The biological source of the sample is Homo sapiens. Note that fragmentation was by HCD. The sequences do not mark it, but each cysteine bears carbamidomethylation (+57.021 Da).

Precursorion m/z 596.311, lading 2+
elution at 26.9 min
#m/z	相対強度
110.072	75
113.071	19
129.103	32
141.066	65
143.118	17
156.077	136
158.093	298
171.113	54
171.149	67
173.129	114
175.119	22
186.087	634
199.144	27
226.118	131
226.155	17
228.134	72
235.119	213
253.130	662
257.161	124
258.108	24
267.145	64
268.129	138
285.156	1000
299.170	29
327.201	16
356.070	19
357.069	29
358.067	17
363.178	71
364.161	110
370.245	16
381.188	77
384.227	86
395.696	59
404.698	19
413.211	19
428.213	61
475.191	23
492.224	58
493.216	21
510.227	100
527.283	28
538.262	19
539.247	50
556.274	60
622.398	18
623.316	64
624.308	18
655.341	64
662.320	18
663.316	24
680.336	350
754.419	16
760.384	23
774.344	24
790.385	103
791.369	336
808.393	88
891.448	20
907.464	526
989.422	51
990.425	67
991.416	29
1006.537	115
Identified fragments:
y1 156.077
y2 253.130
y3 381.188
y4 510.227
y5 623.316
y6 680.336
y7 808.393
y7++ 404.698
y8 907.464
y9 1006.537
b2 186.087
b3 285.156
b4 384.227
y2-H2O 235.119
y3-H2O 363.178
y3-NH3 364.161
y4-H2O 492.224
y6-H2O 662.320
y6-NH3 663.316
y7-H2O 790.385
y7-NH3 791.369
y7-H2O++ 395.696
b3-H2O 267.145
b3-NH3 268.129
a2 158.093
a3 257.161
AV-CO internal 143.118
AV internal 171.113
VV-CO internal 171.149
VV internal 199.144
QP internal 226.118
VQ internal 228.134
EQ internal 258.108
QGL internal 299.170
VVQ internal 327.201
QGLE internal 428.213
imm(H) 110.072
Putative peptide: NAVVQGLEQPH [99%]
Mods: none
Monoisotopic mass: 1190.6044 Da
Backbone bonds with an ion: 9 of 10
Protein match: Prolow-density lipoprotein receptor-related protein 1 (LRP1, Q07954)
Residues: 1695-1705
Neutral mass: 1190.607 Da